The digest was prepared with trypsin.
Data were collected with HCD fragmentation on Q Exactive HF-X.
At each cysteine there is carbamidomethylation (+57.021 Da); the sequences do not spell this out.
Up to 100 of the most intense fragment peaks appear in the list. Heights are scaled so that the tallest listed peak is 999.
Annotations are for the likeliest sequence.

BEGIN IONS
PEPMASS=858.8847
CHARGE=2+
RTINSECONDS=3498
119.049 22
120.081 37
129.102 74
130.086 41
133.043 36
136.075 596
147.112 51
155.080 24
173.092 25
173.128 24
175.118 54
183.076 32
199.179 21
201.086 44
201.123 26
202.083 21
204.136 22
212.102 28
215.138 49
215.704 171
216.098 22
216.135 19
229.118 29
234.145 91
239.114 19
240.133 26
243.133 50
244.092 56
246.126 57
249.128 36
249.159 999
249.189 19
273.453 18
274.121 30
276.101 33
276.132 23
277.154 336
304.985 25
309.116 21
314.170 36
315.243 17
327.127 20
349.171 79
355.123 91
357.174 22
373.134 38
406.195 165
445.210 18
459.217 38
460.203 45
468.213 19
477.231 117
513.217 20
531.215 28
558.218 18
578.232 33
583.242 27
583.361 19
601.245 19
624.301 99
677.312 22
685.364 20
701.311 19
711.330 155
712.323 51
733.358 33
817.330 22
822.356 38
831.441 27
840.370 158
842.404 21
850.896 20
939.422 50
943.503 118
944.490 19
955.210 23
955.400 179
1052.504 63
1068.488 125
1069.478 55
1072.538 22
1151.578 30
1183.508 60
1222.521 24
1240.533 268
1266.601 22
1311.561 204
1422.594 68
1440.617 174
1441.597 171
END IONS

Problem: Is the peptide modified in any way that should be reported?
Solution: No, none.

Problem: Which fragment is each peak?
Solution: y1 +K = 147.11; y2 +S = 234.15; y3 +D = 349.17; y5 +FQ = 624.30; y6 +S = 711.33; y7 +E = 840.37; y8 +D = 955.40; y9 +L = 1068.49; y10 +D = 1183.51; y12 +AG = 1311.56; y13 +E = 1440.62; b2 +YI = 277.15; b3 +E = 406.20; b4 +A = 477.23; b11 = 1240.53; y1-H2O = 129.10; y1-NH3 = 130.09; y2-H2O = 216.14; y4-NH3 = 460.20; y7-H2O = 822.36; y13-H2O = 1422.59; b4-H2O = 459.22; b11-H2O = 1222.52; a2 = 249.16; internal EA-CO = 173.09; internal EA-H2O = 183.08; internal EA = 201.09; internal DL-CO = 201.12; internal IE-CO = 215.14; internal QD-CO = 216.10; internal DL = 229.12; internal IE = 243.13; internal QD = 244.09; internal FQ = 276.13; internal IEA = 314.17; internal AGDL = 357.17; internal EAGD = 373.13; immonium F = 120.08; immonium Y = 136.08

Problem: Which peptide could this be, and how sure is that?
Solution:
1) YIEAGDLDESFQDSK (99%)

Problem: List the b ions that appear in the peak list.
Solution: b2, b3, b4 and b11.